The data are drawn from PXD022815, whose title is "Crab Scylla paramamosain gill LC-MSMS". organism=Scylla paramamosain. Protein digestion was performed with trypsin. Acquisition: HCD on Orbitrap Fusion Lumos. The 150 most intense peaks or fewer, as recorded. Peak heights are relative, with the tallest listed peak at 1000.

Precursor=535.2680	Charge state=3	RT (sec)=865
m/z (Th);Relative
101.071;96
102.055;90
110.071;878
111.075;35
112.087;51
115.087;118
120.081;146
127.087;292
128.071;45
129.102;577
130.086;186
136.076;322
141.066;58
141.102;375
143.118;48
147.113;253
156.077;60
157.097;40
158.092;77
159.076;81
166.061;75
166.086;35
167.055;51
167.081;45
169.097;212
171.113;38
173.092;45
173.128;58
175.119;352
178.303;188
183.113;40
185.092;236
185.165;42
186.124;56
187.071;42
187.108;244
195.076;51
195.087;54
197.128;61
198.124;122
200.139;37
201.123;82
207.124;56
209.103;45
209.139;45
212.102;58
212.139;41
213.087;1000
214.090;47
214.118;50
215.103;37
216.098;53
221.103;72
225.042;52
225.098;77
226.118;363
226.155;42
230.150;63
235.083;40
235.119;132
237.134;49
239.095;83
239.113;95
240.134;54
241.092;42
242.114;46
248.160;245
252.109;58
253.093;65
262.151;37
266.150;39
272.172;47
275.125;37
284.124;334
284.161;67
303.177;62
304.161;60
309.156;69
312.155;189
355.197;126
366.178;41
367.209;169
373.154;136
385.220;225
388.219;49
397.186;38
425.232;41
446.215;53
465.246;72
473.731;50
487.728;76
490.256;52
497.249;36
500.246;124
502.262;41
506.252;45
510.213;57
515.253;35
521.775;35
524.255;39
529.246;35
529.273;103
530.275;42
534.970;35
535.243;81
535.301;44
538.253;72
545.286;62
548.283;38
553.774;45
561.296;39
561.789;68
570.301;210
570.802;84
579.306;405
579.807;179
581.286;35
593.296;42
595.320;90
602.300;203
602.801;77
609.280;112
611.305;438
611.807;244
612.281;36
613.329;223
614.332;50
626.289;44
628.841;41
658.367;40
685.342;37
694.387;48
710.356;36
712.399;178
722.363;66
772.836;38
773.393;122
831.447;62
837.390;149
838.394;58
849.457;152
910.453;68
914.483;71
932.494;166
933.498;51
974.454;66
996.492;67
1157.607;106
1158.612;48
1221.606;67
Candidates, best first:
#1 APDVPQM[+15.9949]HVIDHTK | 99%
Mods: oxidation on M7 | Elemental formula: C69H110N20O22S | Calculated mass: 1602.7824 Da | Mass error: -0.2 ppm | Explained intensity: 46% | Bond coverage: 11 of 13 | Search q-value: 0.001 | Protein match: Uncharacterized protein (O3P69_000074, A0AAW0UU91) | Organism: Scylla paramamosain | Observed mass: 1602.782 Da | Specificity: one end was not made by the enzyme
Peak assignments:
147.11	y(1)
248.16	y(2)
385.22	y(3)
500.25	y(4)
613.33	y(5)
712.40	y(6)
849.46	y(7)
425.23	y(7)++
996.49	y(8)
1221.61	y(10)
611.31	y(10)++
169.10	b(2)
284.12	b(3)
129.10	y(1)-H2O
130.09	y(1)-NH3
230.15	y(2)-H2O
367.21	y(3)-H2O
242.11	y(4)-NH3++
595.32	y(5)-H2O
694.39	y(6)-H2O
831.45	y(7)-H2O
932.49	y(8)-CH4SO
553.77	y(9)-H2O++
1157.61	y(10)-CH4SO
579.31	y(10)-CH4SO++
602.30	y(10)-H2O++
487.73	b(9)-NH3++
141.10	a(2)
312.16	int(PDV)
366.18	int(IDH)
373.15	int(PQM[+15.9949])
465.25	int(HVID)
510.21	int(PQM[+15.9949]H)
609.28	int(PQM[+15.9949]HV)
722.36	int(PQM[+15.9949]HVI)
101.07	Q immonium
110.07	H immonium
111.08	H immonium isotope
579.81	y(10)-CH4SO++ isotope
602.80	y(10)-H2O++ isotope
611.81	y(10)++ isotope
614.33	y(5) isotope
933.50	y(8)-CH4SO isotope
1158.61	y(10)-CH4SO isotope